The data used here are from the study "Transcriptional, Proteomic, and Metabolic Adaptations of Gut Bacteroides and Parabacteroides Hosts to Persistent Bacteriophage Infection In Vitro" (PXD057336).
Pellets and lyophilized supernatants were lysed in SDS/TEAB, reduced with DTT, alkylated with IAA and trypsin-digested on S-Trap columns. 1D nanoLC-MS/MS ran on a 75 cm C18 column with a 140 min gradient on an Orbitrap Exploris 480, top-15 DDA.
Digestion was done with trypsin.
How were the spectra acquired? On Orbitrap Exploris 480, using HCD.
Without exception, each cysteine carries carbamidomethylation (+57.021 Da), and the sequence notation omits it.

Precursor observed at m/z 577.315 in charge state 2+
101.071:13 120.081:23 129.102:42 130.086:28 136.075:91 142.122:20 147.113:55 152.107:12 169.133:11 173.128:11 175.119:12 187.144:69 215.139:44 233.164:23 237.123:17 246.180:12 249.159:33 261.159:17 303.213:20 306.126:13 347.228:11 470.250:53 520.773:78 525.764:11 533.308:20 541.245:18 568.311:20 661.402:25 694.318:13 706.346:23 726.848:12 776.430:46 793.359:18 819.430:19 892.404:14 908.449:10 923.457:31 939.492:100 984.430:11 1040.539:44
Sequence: LTYDKWTVK
Estimated confidence: confident, 99%
Backbone bonds with an ion: 8 of 8
Peptide ends: one end was not made by the enzyme
Order taken from the database: none
Peak annotations:
129.102	y1-H2O
130.086	y1-NH3
136.075	Imm-Y
147.113	y1
187.144	a2
215.139	b2
246.180	y2
347.228	y3
470.250	y7++
520.773	y8++
533.308	y4
568.311	parent-H2O++
661.402	y5
776.430	y6
908.449	b7
939.492	y7
1040.539	y8